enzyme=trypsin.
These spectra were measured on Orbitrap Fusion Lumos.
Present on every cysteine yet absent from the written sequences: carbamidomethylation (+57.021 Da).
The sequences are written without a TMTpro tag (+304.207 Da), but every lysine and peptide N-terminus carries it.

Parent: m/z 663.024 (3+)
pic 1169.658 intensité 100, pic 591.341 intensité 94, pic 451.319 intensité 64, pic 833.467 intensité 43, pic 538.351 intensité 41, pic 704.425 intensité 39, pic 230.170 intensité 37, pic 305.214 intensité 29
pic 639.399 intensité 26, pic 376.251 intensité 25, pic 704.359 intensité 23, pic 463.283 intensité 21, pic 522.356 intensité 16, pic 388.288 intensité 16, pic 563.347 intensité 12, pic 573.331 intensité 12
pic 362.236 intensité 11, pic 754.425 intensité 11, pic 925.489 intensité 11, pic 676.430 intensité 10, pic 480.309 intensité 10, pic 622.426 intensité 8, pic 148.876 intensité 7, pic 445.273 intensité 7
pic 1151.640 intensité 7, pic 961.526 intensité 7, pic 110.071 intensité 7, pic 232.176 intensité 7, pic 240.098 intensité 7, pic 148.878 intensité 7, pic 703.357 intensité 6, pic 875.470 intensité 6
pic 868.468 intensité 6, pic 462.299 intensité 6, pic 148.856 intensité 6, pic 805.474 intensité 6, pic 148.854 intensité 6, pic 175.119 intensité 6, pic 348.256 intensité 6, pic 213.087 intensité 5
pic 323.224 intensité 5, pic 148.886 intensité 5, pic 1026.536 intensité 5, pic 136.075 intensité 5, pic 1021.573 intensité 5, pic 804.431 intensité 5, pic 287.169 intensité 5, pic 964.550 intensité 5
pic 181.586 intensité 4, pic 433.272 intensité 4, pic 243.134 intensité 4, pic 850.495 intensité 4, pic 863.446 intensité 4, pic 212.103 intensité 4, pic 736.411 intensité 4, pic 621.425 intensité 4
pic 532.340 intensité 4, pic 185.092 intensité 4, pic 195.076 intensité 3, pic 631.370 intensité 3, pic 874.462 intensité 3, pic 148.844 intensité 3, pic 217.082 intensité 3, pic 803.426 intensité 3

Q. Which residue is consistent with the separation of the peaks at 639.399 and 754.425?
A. Between the peaks lies a gap of 115.026, matching aspartate (D), for which the residue mass is 115.027.

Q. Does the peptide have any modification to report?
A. No, none to report.

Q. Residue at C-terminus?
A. Lysine (K).

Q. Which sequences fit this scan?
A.
1) ASQLEQTGNDTSK: very high, 99%

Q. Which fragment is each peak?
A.
- y1, 451.319
- y2, 538.351
- y3, 639.399
- y4, 754.425
- y5, 868.468
- y6, 925.489
- y7, 1026.536
- b1, 376.251
- b2, 463.283
- b3, 591.341
- b4, 704.425
- b5, 833.467
- b6, 961.526
- y4-H2O, 736.411
- b2-H2O, 445.273
- b3-H2O, 573.331
- a1, 348.256
- a3, 563.347
- a4, 676.430
- a5, 805.474
- int. DT, 217.082
- int. LE, 243.134
- intact tag, 305.214

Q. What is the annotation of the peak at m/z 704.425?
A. That's b4 at m/z 704.425, in other words the first 4 residues (ASQL), charge 1+.

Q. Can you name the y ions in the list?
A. y1, y2, y3, y4, y5, y6 and y7.

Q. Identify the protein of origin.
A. Nesprin-1 (Syne1, Q6ZWR6), residues 5164 to 5176.